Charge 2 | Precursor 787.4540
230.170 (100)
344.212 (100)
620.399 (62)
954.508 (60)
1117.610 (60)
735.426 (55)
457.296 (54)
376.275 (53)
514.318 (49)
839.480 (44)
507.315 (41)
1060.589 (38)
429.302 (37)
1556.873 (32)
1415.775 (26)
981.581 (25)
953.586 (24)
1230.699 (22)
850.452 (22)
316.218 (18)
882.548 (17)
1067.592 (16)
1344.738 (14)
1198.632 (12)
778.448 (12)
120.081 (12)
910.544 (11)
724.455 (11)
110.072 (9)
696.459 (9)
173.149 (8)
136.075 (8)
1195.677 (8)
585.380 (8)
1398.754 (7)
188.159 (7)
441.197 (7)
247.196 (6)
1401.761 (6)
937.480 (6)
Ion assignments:
376.28	y1
507.32	y2
620.40	y3
735.43	y4
850.45	y5
1060.59	y7
1117.61	y8
1230.70	y9
344.21	b1
457.30	b2
514.32	b3
724.46	b5
839.48	b6
954.51	b7
1067.59	b8
1198.63	b9
937.48	b7-NH3
316.22	a1
429.30	a2
696.46	a5
778.45	p-H2O++
441.20	internal PLDD
230.17	tag ion
Possible peptides:
  (tmt)-NLGPLDDIMK(tmt) 0.99
Modifications: a TMT 6/10/11-plex tag on the N-terminus and a TMT 6/10/11-plex tag on K10; Theoretical neutral mass: 1572.8951 Da; Matched intensity: 80%; Cleavages seen: 8 of 9; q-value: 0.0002; Neutral mass: 1572.893 Da; Residues whose order the peaks leave open: P4-L5

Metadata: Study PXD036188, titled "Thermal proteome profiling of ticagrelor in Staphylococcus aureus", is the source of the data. The material is from Staphylococcus aureus. Protein digestion was performed with trypsin. Recorded on Q Exactive.